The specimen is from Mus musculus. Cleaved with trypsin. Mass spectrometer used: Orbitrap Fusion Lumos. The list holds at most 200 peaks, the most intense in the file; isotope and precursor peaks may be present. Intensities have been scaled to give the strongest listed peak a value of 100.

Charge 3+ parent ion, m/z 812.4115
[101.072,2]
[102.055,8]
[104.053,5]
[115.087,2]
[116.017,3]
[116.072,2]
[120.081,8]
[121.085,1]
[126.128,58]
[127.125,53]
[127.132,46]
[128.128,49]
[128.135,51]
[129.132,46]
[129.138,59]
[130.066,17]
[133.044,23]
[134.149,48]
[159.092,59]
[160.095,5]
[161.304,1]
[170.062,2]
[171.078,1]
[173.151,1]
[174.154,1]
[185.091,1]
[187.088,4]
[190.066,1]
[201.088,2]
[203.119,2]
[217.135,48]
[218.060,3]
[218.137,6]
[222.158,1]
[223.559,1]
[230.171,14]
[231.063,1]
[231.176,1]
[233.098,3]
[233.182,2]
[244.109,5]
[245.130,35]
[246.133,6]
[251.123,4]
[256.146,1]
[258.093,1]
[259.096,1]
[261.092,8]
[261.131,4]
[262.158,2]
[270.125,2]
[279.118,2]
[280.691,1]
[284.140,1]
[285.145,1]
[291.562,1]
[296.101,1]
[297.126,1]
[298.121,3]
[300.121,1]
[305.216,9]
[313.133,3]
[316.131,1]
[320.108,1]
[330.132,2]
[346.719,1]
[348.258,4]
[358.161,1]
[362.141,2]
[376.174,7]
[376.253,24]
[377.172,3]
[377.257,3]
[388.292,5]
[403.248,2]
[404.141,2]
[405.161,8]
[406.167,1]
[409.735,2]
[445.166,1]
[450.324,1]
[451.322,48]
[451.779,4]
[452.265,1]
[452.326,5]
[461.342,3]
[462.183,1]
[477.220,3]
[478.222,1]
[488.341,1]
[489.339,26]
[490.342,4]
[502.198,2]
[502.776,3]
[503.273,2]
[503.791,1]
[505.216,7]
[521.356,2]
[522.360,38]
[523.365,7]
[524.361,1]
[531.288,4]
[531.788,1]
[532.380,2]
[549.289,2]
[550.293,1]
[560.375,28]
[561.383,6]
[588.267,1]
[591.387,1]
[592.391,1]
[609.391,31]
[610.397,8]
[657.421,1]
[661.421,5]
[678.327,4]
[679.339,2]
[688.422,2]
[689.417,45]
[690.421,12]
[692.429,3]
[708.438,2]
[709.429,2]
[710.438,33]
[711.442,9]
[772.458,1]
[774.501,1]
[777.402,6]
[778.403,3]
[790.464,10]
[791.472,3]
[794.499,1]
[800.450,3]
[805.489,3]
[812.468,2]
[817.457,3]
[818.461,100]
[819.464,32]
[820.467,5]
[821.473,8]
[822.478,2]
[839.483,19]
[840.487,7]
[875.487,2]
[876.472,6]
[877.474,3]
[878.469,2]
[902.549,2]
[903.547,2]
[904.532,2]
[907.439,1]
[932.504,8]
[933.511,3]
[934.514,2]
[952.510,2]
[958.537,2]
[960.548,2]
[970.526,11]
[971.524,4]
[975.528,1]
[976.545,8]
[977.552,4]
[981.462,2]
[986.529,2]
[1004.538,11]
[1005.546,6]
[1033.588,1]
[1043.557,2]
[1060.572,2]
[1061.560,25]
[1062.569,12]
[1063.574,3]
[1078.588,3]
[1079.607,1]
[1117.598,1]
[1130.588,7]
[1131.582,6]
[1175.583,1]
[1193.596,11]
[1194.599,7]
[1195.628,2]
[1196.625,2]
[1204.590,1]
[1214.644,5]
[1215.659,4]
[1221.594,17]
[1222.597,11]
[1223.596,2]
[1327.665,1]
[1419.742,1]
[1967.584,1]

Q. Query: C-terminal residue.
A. K, lysine.

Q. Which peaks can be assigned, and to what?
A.
  451.32 y1
  522.36 y2
  609.39 y3
  710.44 y4
  839.48 y5
  970.53 y6
  1117.60 y7
  1214.64 y8
  376.25 b1
  489.34 b2
  560.38 b3
  689.42 b4
  818.46 b5
  1004.54 b6
  1061.56 b7
  1221.59 b8
  591.39 y3-H2O
  692.43 y4-H2O
  346.72 y4-H2O++
  821.47 y5-H2O
  952.51 y6-H2O
  1196.63 y8-H2O
  800.45 b5-H2O
  986.53 b6-H2O
  1043.56 b7-H2O
  348.26 a1
  461.34 a2
  532.38 a3
  661.42 a4
  790.46 a5
  976.55 a6
  1193.60 a8
  190.07 int GC[Carbamidomethyl]-CO
  201.09 int AE
  217.14 int PF-CO
  218.06 int GC[Carbamidomethyl]
  233.10 int ME-CO
  244.11 int WG
  245.13 int PF
  251.12 int FM-CO
  258.09 int C[Carbamidomethyl]P
  261.09 int ME
  279.12 int FM
  298.12 int EW-H2O
  316.13 int EW
  330.13 int AEE
  362.14 int MET
  404.14 int WGC[Carbamidomethyl]
  405.16 int C[Carbamidomethyl]PF
  462.18 int GC[Carbamidomethyl]PF
  502.20 int EEWG
  505.22 int PFME
  102.06 immonium E
  104.05 immonium M
  120.08 immonium F
  133.04 immonium C(cam)
  159.09 immonium W
  305.22 whole tag
  126.13 tag reporter
  127.13 tag reporter
  127.13 tag reporter
  128.13 tag reporter
  128.14 tag reporter
  129.13 tag reporter
  129.14 tag reporter
  134.15 tag reporter
  121.09 immonium F isotope
  160.10 immonium W isotope
  218.14 int PF-CO isotope
  246.13 int PF isotope
  377.26 b1 isotope
  406.17 int C[Carbamidomethyl]PF isotope
  452.33 y1 isotope
  490.34 b2 isotope
  523.37 y2 isotope
  561.38 b3 isotope
  592.39 y3-H2O isotope
  610.40 y3 isotope
  690.42 b4 isotope
  711.44 y4 isotope
  791.47 a5 isotope
  819.46 b5 isotope
  820.47 b5 2nd isotope
  822.48 y5-H2O isotope
  840.49 y5 isotope
  971.52 y6 isotope
  977.55 a6 isotope
  1005.55 b6 isotope
  1062.57 b7 isotope
  1063.57 b7 2nd isotope
  1194.60 a8 isotope
  1222.60 b8 isotope
  1223.60 b8 2nd isotope

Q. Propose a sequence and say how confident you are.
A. [TMTpro]-ALAEEWGC[Carbamidomethyl]PFMETSAK[TMTpro]
Certainty: 90%
Likely interfering peptide: [TMTpro]-EDEVVVNDVDLPPWAK[TMTpro], 3+, precursor 811.77. Ions: b2 549.29, b3 678.33, y3 708.44, b4 777.40, y4 805.49, b5 876.47, y5 902.55